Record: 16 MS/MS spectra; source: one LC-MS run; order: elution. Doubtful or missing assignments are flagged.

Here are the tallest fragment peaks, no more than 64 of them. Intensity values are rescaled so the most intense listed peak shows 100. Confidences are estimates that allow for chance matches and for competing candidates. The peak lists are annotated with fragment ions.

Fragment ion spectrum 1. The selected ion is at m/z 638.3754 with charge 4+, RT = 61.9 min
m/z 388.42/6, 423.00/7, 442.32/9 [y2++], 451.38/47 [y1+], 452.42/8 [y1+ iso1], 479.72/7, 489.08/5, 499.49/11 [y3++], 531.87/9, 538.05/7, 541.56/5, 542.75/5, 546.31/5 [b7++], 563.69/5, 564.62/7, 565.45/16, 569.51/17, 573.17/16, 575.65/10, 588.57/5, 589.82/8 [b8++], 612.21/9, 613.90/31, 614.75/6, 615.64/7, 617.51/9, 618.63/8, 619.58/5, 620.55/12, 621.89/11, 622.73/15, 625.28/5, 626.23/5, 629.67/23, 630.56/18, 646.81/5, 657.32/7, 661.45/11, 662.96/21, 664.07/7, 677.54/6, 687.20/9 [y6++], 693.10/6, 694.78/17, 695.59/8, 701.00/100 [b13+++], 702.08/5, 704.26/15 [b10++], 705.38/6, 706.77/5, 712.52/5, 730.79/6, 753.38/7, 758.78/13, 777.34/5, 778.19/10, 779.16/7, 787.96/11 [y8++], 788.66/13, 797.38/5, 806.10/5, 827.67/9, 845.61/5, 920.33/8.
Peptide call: K(+304.21)DEISVDSLDFNK(+304.21)K(+304.21) (75%) / (+304.21)-KDEISVDSLDFNK(+304.21)K(+304.21) (15%)

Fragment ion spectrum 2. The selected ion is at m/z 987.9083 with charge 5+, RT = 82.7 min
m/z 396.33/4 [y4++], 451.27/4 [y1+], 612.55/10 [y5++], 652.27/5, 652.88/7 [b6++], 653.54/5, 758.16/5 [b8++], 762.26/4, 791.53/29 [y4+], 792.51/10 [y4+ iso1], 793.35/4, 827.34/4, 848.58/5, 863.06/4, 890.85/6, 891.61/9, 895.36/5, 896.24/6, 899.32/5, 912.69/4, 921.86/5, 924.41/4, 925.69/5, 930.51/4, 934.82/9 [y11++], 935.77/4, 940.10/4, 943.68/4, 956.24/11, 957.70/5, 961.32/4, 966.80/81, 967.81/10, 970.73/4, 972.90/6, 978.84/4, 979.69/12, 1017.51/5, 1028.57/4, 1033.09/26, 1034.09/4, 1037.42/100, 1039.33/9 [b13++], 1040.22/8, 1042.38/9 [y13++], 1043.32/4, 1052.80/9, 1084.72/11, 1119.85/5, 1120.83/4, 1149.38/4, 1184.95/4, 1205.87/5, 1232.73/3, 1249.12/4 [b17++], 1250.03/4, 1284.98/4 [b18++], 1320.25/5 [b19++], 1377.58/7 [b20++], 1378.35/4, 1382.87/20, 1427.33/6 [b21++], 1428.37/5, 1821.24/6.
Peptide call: (+304.21)-TYMN(+0.98)GK(+304.21)PLFESSIC(+57.02)GDSAADVSQSEENGQK(+304.21)PENK(+304.21) (80%)

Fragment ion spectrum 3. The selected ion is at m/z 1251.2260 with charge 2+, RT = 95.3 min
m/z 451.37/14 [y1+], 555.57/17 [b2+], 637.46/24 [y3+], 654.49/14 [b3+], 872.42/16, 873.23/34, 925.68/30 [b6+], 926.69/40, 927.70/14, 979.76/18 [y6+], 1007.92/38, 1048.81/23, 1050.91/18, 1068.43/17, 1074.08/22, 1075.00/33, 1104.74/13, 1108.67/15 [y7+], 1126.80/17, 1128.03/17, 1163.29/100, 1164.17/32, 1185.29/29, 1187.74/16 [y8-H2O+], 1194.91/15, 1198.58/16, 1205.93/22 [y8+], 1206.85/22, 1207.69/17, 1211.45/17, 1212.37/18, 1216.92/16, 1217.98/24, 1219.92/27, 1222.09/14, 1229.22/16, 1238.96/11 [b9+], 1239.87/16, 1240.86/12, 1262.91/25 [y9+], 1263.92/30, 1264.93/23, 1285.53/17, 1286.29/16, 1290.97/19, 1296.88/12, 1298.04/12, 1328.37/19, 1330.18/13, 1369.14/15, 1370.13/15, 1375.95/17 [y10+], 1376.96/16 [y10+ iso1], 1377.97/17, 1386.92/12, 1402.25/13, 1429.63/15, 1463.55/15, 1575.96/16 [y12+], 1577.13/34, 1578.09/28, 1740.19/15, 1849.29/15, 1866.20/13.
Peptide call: (+304.21)-HLVGVDSLIGPETQIGEK(+304.21) at M+1 (90%)

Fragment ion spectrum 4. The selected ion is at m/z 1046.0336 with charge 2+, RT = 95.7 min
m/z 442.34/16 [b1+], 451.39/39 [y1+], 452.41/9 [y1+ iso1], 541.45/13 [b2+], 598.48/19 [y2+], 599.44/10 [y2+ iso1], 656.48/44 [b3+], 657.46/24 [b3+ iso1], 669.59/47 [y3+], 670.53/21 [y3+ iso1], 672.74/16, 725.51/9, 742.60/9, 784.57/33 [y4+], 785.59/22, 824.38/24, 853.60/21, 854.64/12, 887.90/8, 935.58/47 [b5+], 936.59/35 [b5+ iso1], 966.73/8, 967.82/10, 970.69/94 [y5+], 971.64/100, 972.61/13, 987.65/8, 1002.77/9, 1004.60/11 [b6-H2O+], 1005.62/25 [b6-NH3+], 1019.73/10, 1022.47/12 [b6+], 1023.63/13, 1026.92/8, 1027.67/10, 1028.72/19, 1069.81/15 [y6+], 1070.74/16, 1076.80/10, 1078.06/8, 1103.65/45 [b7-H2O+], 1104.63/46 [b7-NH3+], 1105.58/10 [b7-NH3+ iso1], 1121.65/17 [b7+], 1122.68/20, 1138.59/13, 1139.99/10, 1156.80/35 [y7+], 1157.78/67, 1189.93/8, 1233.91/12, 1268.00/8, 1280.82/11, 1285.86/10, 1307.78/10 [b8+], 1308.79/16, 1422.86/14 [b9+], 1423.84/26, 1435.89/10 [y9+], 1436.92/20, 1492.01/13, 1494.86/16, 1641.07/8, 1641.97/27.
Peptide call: (+304.21)-HVDC(+47.98)QSVWDAFK(+304.21) (90%)

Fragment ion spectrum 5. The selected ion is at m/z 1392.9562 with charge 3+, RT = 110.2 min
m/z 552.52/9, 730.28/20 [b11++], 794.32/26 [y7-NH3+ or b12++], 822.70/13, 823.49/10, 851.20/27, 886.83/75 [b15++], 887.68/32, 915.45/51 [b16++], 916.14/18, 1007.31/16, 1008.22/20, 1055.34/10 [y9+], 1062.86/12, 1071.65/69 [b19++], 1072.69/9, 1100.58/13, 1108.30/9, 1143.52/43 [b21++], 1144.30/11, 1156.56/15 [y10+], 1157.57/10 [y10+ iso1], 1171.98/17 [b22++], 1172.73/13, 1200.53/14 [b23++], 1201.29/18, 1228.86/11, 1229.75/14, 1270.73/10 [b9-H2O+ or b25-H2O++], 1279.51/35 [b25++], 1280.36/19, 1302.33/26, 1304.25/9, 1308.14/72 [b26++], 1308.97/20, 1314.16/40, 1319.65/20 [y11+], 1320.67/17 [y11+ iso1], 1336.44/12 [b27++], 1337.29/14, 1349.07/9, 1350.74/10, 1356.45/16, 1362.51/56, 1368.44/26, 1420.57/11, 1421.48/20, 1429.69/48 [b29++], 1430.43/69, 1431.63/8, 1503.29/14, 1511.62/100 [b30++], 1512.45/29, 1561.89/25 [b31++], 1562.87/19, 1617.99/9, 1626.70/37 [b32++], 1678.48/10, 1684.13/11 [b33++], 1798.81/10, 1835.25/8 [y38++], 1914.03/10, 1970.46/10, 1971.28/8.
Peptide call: (+304.21)-GFGSFR(+0.98)FPSGNQGGAGPSQGSGGGTGGSVYTEDNDDDLYG (55%) / (+304.21)-GFGSFRFPSGN(+0.98)QGGAGPSQGSGGGTGGSVYTEDNDDDLYG (30%) / (+304.21)-GFGSFRFPSGNQ(+0.98)GGAGPSQGSGGGTGGSVYTEDNDDDLYG (5%)

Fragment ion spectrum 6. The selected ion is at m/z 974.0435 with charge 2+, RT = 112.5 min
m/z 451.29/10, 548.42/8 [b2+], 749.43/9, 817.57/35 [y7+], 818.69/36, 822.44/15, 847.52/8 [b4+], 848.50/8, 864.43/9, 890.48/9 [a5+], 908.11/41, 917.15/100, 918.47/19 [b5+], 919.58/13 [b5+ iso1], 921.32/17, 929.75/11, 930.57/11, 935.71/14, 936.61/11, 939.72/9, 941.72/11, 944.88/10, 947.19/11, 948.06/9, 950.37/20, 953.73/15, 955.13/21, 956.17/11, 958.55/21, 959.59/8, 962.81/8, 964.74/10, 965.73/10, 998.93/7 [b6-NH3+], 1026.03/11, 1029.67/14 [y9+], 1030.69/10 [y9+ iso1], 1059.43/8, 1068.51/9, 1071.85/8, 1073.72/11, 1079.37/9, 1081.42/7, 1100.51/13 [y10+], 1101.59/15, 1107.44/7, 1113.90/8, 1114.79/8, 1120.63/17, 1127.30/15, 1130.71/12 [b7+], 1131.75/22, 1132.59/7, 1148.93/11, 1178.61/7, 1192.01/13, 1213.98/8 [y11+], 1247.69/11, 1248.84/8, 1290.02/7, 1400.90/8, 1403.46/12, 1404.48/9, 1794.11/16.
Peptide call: DK(+304.21)WLAPDGLIFPDR (55%)

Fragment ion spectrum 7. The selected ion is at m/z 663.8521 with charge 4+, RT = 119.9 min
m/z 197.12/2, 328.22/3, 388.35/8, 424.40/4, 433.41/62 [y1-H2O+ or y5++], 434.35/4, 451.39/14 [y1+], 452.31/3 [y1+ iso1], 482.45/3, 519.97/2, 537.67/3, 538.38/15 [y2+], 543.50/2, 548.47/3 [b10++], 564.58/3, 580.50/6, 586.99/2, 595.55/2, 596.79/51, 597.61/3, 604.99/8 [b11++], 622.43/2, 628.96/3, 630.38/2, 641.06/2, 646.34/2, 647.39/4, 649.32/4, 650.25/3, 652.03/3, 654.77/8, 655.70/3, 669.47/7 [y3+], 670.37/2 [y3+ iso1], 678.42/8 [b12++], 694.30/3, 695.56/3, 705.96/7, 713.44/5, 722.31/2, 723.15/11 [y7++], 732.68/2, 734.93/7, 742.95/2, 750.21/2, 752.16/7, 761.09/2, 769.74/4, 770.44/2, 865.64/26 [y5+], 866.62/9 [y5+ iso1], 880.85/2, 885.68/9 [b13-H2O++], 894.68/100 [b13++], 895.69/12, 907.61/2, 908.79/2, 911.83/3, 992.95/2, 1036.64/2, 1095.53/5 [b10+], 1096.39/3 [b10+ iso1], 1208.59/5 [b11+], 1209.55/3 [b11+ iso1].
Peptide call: DGIDDESYEAIFK(+304.21)PVMSK(+304.21) (99%)

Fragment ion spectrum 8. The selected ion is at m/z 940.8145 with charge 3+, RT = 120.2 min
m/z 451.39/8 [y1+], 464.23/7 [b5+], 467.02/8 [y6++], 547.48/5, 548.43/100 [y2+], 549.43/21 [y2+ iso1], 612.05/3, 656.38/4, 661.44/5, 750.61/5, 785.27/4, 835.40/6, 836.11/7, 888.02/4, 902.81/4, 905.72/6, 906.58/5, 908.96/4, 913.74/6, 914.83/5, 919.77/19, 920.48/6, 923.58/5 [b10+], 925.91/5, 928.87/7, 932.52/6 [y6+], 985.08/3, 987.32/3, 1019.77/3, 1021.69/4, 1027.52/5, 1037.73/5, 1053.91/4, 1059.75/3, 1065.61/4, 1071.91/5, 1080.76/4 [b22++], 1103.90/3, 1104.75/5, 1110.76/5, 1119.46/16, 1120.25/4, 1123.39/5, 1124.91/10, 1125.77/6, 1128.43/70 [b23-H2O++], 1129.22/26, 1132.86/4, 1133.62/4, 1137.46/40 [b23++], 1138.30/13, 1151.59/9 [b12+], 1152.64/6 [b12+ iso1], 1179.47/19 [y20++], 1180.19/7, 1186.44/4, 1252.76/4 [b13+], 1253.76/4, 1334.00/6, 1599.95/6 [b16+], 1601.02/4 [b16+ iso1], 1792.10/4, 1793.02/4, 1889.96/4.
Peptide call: FSASAPSSSTDITSFLSSDPSSLPK(+304.21) (90%)

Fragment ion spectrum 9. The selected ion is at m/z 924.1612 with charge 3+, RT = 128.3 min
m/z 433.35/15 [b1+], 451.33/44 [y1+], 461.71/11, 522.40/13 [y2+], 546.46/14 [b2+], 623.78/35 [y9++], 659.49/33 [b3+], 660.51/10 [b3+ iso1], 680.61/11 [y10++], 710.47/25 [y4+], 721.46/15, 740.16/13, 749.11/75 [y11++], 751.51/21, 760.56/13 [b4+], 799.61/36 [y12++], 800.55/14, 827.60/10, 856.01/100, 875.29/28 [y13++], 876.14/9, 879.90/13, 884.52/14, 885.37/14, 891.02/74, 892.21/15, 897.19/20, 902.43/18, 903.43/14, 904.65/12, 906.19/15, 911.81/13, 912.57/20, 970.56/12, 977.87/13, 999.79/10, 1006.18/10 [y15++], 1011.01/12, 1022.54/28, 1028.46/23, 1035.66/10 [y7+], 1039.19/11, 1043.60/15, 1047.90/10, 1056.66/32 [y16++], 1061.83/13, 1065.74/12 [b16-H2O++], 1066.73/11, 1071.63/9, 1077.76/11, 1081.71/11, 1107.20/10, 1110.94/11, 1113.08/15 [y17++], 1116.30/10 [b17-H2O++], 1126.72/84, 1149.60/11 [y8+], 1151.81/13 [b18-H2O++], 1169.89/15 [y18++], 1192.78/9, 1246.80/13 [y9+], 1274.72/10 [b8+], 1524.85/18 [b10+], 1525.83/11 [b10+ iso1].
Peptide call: (+304.21)-QLLTDFC(+47.98)THLPNLPDSTAK(+304.21) (90%)

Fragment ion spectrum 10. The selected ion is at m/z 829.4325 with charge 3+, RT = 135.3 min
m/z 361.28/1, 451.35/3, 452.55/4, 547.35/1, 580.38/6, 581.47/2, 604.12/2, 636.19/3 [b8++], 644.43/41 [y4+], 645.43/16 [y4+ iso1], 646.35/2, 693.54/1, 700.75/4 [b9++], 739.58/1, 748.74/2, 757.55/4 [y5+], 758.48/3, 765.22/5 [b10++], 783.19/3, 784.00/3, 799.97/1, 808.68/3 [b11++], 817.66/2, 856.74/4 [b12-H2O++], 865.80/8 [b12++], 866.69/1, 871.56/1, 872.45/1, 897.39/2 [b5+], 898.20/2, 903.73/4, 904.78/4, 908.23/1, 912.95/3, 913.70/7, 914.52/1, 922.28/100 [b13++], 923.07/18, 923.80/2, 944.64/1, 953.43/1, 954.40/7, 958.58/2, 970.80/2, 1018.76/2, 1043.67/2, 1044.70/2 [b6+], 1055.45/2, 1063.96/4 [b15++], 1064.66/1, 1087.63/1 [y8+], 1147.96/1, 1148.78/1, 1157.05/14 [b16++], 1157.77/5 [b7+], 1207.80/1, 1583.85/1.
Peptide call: K(+304.21)GDEYFILEESNLPWWR (90%) / (+304.21)-KGDEYFILEESNLPWWR (5%)

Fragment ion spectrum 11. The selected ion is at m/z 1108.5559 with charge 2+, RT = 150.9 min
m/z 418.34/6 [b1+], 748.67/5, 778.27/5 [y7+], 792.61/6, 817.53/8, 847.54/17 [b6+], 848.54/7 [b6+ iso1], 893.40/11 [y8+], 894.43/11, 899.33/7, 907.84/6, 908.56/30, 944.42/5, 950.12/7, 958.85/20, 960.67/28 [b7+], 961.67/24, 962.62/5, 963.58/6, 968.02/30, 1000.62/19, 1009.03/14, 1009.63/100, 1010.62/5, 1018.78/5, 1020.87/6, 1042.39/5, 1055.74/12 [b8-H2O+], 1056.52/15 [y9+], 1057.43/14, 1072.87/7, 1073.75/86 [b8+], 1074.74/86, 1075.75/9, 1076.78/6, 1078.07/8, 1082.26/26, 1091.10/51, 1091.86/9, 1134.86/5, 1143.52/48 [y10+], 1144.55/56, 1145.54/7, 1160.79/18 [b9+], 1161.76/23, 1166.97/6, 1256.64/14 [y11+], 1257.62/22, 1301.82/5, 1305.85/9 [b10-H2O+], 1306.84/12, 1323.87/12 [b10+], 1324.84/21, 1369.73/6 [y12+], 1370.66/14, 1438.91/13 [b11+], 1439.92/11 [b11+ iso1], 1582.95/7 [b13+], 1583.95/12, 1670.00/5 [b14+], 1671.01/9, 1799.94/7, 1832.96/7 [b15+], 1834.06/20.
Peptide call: (+304.21)-LSDGGLLLSYDGSSYTTY (99%)

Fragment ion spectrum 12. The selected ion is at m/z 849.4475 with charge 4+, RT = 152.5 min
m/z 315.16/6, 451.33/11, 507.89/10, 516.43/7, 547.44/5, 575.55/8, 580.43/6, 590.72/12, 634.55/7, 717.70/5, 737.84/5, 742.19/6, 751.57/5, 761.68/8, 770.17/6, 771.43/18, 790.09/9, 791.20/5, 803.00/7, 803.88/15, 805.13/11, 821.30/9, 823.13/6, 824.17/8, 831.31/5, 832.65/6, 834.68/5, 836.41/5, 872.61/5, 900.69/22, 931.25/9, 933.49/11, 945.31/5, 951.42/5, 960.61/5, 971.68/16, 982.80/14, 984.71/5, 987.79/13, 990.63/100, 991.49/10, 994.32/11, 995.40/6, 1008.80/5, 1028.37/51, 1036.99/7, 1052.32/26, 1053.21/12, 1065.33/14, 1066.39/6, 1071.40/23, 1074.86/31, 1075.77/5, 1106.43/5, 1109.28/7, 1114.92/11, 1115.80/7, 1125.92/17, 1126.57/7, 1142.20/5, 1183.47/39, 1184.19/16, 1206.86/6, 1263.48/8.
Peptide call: unidentified

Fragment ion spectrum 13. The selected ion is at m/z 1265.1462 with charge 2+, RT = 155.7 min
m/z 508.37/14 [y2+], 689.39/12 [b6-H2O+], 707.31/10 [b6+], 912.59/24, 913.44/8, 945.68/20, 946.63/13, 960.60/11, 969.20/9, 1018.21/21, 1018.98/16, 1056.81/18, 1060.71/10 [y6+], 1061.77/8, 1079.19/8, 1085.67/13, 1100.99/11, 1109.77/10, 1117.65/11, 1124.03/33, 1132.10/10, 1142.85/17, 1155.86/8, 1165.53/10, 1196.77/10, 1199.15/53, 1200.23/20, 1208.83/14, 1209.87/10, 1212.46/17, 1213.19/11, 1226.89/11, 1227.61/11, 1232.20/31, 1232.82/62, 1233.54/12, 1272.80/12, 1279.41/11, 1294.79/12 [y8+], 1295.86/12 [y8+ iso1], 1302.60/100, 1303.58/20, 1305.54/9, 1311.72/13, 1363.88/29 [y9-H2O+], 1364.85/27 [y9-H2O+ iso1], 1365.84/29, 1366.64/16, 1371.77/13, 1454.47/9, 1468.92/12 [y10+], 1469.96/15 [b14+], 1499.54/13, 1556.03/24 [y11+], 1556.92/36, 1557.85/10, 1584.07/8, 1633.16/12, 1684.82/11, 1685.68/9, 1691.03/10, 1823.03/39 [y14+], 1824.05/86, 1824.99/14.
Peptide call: TSLYEIPAVSSSSFFEEFGK(+304.21) (80%)

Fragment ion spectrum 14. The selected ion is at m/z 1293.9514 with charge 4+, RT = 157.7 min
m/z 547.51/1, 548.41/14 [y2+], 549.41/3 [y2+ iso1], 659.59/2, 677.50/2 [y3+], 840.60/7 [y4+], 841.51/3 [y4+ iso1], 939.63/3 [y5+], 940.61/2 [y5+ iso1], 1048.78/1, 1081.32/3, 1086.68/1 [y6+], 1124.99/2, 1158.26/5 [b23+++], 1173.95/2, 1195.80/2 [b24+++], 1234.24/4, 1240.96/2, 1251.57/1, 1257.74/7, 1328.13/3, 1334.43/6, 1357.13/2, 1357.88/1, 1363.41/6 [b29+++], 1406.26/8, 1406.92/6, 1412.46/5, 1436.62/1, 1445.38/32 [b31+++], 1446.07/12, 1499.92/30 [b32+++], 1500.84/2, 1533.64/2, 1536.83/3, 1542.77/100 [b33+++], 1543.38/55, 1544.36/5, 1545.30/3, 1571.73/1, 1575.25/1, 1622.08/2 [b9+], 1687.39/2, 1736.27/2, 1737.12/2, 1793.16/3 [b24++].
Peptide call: (+304.21)-LK(+304.21)TEPEEVSIEDSAQ(+0.98)SDLK(+304.21)EVMVLNATESFVYEPK(+304.21) (35%) / (+304.21)-LK(+304.21)TEPEEVSIEDSAQSDLK(+304.21)EVMVLN(+0.98)ATESFVYEPK(+304.21) (20%)

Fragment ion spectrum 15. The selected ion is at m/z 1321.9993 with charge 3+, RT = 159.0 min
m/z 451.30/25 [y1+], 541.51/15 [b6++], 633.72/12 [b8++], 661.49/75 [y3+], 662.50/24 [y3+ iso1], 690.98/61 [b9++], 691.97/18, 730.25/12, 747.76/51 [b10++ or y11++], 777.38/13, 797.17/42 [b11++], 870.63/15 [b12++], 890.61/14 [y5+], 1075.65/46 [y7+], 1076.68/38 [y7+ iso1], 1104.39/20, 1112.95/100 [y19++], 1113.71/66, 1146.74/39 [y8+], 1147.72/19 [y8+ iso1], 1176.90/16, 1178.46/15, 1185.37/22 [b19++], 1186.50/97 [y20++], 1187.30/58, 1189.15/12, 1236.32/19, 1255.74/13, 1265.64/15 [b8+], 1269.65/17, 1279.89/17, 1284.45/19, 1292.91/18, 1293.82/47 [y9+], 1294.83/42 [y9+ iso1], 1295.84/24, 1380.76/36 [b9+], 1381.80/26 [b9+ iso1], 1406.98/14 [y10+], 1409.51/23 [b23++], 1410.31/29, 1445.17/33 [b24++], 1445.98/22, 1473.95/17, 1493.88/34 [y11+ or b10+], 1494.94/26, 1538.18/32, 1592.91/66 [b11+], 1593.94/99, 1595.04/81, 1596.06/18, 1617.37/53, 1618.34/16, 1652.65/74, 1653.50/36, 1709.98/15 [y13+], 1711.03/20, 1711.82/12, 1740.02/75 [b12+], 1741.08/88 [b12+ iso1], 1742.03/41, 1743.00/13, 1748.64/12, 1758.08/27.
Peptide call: (+304.21)-MYHDDDLADLVFPSSATADTSIFAGQNDPLK(+304.21) at M+1 (95%)

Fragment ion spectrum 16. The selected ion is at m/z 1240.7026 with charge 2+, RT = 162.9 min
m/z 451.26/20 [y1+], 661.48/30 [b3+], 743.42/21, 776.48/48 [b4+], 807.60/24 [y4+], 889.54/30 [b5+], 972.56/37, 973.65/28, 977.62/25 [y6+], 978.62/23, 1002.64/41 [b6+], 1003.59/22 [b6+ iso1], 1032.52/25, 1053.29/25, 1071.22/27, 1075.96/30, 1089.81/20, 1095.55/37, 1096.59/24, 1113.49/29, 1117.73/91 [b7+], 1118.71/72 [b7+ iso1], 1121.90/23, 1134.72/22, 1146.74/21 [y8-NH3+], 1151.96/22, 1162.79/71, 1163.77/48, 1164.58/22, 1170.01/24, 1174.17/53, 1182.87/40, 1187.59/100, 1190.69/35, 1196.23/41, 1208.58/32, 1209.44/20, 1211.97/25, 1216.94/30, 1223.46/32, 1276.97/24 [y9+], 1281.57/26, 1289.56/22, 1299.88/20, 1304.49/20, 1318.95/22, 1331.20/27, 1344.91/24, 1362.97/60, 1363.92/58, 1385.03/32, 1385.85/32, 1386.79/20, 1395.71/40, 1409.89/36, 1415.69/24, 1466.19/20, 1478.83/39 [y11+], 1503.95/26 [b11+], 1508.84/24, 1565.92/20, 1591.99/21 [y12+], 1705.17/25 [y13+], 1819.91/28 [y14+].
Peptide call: (+304.21)-LQDDILDSLGQ(+0.98)GINELK(+304.21) (80%) / (+304.21)-LQDDILDSLGQGIN(+0.98)ELK(+304.21) (5%)

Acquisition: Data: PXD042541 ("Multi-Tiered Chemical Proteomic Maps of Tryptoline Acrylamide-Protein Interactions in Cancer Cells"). Organism(s): Homo sapiens. Proteolysis: trypsin. The spectra were recorded with CID fragmentation. The fragment scans are low resolution (about ±0.5 m/z).